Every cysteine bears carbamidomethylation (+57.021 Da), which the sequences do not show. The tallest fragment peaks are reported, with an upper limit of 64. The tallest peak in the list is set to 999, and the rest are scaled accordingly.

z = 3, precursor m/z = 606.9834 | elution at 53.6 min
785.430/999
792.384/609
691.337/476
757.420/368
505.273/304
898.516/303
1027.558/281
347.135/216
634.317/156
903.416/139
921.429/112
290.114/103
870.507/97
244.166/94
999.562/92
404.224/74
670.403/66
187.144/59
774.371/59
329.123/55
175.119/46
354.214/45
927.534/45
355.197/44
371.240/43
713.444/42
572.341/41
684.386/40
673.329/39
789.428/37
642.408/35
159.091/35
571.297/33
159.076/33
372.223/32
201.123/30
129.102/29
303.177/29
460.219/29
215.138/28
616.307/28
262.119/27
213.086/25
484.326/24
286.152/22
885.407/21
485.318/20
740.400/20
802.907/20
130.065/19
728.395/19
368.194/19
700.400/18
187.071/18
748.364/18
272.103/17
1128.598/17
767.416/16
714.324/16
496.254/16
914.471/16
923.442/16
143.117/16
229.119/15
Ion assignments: internal-TG = 159.076, imm W = 159.091, y1 = 175.119, internal-GE = 187.071, a2 = 187.144, internal-DL-CO = 201.123, b2 = 215.138, internal-DL = 229.119, y2-NH3 = 286.152, y2 = 303.177, b3-NH3 = 354.214, b3 = 371.240, y3 = 404.224, b4 = 484.326, y4 = 505.273, internal-RLWD = 571.297, y5-H2O = 616.307, y5 = 634.317, a5 = 642.408, b5 = 670.403, y6-H2O = 673.329, y6 = 691.337, b6-H2O = 767.416, y7-H2O = 774.371, b6 = 785.430, y7 = 792.384, y13++ = 802.907, b7 = 898.516, y8-H2O = 903.416, y8 = 921.429, a8 = 999.562, b8 = 1027.558, b9 = 1128.598
Candidate: TLRLWDLETGETTQR - 0.99
PTMs: none
Molecular formula: C78H127N23O27
Monoisotopic mass: 1817.9272 Da
Mass error: +0.7 ppm
Cleavages seen: 13 of 14
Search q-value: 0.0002
From protein: Small ribosomal subunit protein RACK1 (ASC1, P83774)
Protein's organism: Candida albicans
Precursor neutral mass: 1817.928 Da
Order not fixed by the main ion series: T1-L2

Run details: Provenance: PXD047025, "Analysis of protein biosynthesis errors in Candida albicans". The biological material was derived from Candida albicans. Recorded for this sample: strain: T0; genotype: wild type; material: cells; medium: YPD; time: exponential phase (OD 1.0-1.5). The digest was prepared with trypsin. Source instrument: Q Exactive.